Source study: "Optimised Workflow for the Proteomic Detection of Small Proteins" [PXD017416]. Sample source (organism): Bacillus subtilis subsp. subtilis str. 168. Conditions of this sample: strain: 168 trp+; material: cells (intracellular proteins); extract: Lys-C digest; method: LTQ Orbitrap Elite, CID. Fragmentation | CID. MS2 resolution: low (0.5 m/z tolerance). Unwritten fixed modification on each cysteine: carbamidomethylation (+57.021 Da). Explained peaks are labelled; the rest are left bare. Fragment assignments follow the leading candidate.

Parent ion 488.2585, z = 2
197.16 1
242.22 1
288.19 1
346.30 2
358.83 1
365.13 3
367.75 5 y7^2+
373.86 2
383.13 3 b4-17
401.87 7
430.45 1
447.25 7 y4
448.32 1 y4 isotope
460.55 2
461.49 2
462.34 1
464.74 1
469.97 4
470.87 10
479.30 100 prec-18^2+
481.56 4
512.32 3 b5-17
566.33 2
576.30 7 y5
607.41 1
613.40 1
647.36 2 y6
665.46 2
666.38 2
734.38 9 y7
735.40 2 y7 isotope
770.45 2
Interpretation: QISAETAQK
ID confidence: 99%
Modifications: none | Formula: C40H70N12O16 | Theoretical neutral mass: 974.5033 Da | Mass error: -0.8 ppm | Explained intensity: 72% | Bonds covered: 4 of 8 | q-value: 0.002 | Organism: Bacillus subtilis | Order not shown by the fragments: Q1-I2, T6-K9